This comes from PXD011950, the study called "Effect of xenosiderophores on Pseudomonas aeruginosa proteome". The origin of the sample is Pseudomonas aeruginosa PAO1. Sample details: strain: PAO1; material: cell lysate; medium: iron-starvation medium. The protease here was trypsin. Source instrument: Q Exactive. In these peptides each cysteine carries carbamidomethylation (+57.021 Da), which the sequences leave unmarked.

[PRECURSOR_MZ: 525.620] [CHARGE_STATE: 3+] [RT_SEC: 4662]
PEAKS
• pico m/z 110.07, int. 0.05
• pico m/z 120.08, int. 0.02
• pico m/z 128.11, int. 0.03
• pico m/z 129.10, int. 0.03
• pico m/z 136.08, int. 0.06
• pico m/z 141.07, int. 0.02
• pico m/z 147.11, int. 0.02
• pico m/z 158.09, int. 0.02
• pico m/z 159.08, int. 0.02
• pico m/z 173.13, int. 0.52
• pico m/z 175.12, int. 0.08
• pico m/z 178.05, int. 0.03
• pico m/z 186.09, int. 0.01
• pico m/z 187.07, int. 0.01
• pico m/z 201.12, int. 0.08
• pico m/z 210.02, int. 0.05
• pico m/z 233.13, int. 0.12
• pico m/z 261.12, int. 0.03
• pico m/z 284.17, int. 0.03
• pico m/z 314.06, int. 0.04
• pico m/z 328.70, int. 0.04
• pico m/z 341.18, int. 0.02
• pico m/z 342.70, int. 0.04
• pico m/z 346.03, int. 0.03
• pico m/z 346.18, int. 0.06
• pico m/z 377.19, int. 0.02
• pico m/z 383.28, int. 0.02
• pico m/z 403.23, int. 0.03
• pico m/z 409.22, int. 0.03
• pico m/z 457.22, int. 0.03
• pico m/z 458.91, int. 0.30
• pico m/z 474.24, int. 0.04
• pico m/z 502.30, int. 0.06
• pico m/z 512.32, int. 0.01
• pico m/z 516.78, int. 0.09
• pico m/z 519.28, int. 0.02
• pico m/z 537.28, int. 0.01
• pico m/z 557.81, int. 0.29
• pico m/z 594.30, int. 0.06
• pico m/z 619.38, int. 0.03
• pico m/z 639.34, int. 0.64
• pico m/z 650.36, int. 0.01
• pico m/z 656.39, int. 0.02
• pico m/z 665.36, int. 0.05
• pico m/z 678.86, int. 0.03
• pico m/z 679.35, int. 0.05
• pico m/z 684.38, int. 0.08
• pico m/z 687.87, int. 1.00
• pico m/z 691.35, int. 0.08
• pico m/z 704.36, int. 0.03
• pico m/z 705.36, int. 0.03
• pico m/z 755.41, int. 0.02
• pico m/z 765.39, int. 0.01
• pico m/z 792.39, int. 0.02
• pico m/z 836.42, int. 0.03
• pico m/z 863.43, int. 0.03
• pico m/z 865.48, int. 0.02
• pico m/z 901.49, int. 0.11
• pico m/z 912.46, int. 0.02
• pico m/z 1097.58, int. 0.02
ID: SIPYGRPLPGQAYR
Reliability: confident
Mods: none | Formula: C72H111N21O19 | Explained intensity: 78% | Bonds covered: 9 of 13 | Precursor neutral mass: 1573.838 Da | Order taken from the database: S1-I2, G5-R6, P7-L8, A12-Y13
Assignments:
| m/z | ion |
|---|---|
| 136.08 | immonium Y |
| 158.09 | y1-NH3+ |
| 173.13 | a2+ |
| 175.12 | y1+ |
| 186.09 | internal GQ |
| 201.12 | b2+ |
| 233.13 | internal PY-CO |
| 261.12 | internal PY |
| 346.18 | y6++ |
| 377.19 | internal YGR |
| 409.22 | y3+ |
| 458.91 | y12+++ |
| 474.24 | internal PYGR |
| 537.28 | y4+ |
| 557.81 | y10++ |
| 594.30 | y5+ |
| 639.34 | y11++ |
| 679.35 | y12-NH3++ |
| 684.38 | internal PYGRPL |
| 687.87 | y12++ |
| 691.35 | y6+ |
| 901.49 | y8+ |
| 1097.58 | y10-NH3+ |